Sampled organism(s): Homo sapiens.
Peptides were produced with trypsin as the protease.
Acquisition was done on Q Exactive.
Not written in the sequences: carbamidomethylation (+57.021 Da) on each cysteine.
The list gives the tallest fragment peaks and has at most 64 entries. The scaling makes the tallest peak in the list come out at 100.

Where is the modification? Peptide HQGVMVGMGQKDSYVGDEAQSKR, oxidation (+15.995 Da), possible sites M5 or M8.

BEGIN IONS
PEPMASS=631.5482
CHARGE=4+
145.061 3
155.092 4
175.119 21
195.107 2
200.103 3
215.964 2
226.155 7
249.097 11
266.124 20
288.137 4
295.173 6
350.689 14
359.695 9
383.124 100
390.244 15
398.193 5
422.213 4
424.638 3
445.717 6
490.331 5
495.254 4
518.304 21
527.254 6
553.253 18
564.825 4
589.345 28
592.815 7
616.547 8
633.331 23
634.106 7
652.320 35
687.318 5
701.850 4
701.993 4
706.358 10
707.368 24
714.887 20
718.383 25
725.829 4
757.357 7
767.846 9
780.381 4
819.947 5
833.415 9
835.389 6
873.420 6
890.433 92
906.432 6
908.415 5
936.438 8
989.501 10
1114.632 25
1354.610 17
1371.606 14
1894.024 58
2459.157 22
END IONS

The modification resides on M8; written in full, HQGVMVGM[Oxidation]GQKDSYVGDEAQSKR. The modification must be on M8, not on M5, to fit b5 at 553.253 and y17²⁺ at 936.438.

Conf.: almost certain, 99%
Peak labels:
mz,ion
175.119,y1
390.244,y3
518.304,y4
589.345,y5
295.173,y5²⁺
718.383,y6
359.695,y6²⁺
833.415,y7
890.433,y8
445.717,y8²⁺
989.501,y9
495.254,y9²⁺
1354.610,y12
936.438,y17²⁺
266.124,b2
422.213,b4
553.253,b5
652.320,b6
1371.606,b13
767.846,b14²⁺
350.689,y6-H2O²⁺
249.097,b2-NH3
200.103,int(AQ)
288.137,int(GVM)